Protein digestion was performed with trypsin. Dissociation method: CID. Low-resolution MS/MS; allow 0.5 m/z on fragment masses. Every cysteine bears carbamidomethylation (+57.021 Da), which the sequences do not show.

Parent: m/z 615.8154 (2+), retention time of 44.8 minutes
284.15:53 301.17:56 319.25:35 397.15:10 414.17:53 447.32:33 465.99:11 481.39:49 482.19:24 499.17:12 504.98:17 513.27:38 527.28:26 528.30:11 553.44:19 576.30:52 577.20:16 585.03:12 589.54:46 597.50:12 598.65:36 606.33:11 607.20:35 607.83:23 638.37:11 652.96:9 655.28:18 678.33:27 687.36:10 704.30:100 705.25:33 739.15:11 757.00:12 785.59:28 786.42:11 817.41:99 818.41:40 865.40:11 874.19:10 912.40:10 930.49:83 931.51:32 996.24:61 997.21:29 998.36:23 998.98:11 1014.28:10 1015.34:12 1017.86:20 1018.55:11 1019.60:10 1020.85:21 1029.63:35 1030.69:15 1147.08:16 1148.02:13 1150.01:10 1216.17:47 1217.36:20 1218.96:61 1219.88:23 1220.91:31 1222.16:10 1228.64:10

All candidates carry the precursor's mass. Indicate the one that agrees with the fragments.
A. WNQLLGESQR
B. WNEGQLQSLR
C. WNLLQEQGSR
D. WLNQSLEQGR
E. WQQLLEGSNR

Choice C (WNLLQEQGSR).

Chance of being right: 99%
Peak assignments: {"284.15": "b2-17", "301.17": "b2", "319.25": "y3", "397.15": "b3-17", "414.17": "b3", "447.32": "y4", "465.99": "y8^2+", "527.28": "b4", "528.30": "b4 isotope", "576.30": "y5", "577.20": "y5 isotope", "607.20": "precursor-18^2+", "638.37": "b5-17", "655.28": "b5", "687.36": "y6-17", "704.30": "y6", "705.25": "y6 isotope", "817.41": "y7", "818.41": "y7 isotope", "912.40": "b7", "930.49": "y8", "931.51": "y8 isotope"}